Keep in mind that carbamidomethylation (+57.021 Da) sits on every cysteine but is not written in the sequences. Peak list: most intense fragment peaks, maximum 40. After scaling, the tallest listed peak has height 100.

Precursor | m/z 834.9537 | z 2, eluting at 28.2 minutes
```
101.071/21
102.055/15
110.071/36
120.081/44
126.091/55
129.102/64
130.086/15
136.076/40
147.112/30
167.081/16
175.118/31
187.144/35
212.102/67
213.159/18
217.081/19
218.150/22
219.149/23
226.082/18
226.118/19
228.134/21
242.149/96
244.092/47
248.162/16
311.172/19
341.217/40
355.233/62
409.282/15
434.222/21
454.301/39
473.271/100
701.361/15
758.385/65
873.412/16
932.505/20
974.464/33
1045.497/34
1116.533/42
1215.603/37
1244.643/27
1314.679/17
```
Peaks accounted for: [(147.112, "y1"), (248.162, "y2"), (473.271, "y4"), (701.361, "y6"), (758.385, "y7"), (873.412, "y8"), (974.464, "y9"), (1045.497, "y10"), (1116.533, "y11"), (1215.603, "y12"), (1314.679, "y13"), (242.149, "b3"), (355.233, "b4"), (454.301, "b5"), (129.102, "y1-18"), (130.086, "y1-17"), (101.071, "a2"), (213.159, "int(LV)"), (217.081, "int(TD)"), (226.118, "int(PQ)"), (341.217, "int(VVAA)")]
Match: GAILVVAATDGPMPQTK
Match probability: 0.99
Modified residues: none
Chemical formula: C73H125N19O23S
Calculated monoisotopic mass: 1667.8916 Da
Backbone bonds with an ion: 12 of 16
Species: Streptomyces coelicolor
Observed mass: 1667.893 Da

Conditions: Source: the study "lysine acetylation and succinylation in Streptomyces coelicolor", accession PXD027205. Organism(s): Streptomyces coelicolor. Sample details: strain: M145; material: mycelium cells; medium: TSB with 50 mM glucose; time: log phase, 2 days. Proteolysis: trypsin. The instrument was Q Exactive HF-X, and the fragmentation method was HCD.